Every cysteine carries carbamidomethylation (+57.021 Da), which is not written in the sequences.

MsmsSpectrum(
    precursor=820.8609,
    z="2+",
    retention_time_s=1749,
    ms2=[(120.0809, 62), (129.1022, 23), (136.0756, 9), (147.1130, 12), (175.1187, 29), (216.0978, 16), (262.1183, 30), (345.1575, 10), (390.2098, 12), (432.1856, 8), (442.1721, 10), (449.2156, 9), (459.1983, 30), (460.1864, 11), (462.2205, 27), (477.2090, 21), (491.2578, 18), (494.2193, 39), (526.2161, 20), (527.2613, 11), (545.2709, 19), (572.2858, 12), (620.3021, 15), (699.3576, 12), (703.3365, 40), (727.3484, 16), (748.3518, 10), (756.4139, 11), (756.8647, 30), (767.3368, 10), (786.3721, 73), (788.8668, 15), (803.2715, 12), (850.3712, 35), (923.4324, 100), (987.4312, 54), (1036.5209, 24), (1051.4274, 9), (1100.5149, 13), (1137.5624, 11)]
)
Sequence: GGFNTIHM(ox)M(ox)ETSGAR
How sure: confident
Formula: C66H105N21O24S2
Explained intensity: 57%
Bond coverage: 9 of 14
Protein match: DNA-directed RNA polymerase subunit beta' (rpoC, Q73JJ8)
Taxon: Treponema denticola
Residues the ladder does not order: G1-F3, N4-T5, S12-A14
Assignments:
175.1187,y1
390.2098,y4
491.2578,y5
620.3021,y6
767.3368,y7
1051.4274,y9
526.2161,y9²⁺
262.1183,b3
477.2090,b5
727.3484,b7
703.3365,y7-CH4SO
850.3712,y8-CH4SO
987.4312,y9-CH4SO
494.2193,y9-CH4SO²⁺
1100.5149,y10-CH4SO
459.1983,b5-H2O
460.1864,b5-NH3
572.2858,b6-H2O
449.2156,a5
699.3576,a7
788.8668,prec-CH4SO²⁺
216.0978,int. SGA
120.0809,Imm-F

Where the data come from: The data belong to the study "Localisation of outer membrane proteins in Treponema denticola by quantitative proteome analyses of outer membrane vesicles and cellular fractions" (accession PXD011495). Biological source: Treponema denticola ATCC 35405. Sample details: strain: ATCC 35405. Enzymatic digestion was performed using trypsin. Note that the instrument was Q Exactive.